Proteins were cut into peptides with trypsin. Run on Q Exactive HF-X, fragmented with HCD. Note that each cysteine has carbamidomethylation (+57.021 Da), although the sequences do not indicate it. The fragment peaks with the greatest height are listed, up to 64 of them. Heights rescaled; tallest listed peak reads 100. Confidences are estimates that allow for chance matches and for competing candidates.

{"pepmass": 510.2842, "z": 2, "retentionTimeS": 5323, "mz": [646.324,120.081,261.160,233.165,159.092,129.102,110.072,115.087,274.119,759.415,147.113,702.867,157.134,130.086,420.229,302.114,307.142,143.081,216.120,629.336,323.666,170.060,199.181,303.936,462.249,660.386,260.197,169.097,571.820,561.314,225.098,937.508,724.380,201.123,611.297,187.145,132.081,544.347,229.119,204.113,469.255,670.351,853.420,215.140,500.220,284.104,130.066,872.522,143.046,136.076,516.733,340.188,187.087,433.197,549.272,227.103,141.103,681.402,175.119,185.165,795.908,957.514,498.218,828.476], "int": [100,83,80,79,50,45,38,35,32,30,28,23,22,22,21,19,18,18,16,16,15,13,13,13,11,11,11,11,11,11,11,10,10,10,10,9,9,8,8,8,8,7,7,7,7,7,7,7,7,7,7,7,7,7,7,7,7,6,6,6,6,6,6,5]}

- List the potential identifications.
  FLIPELCK, high

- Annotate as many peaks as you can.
  y1+ 147.113 | y2+ 307.142 | y3+ 420.229 | y4+ 549.272 | y5+ 646.324 | y5++ 323.666 | y6+ 759.415 | b2+ 261.160 | y1-H2O+ 129.102 | y1-NH3+ 130.086 | a2+ 233.165 | internal PE 227.103 | internal IPE 340.188 | internal PELC 500.220 | F immonium 120.081
Probable second peptide in the scan: LLSHCLLVTLASHHPADFTPAVHASLDK [z=6] - b5+ 611.297 | y6+ 670.351 | b6+ 724.380 | y9+ 937.508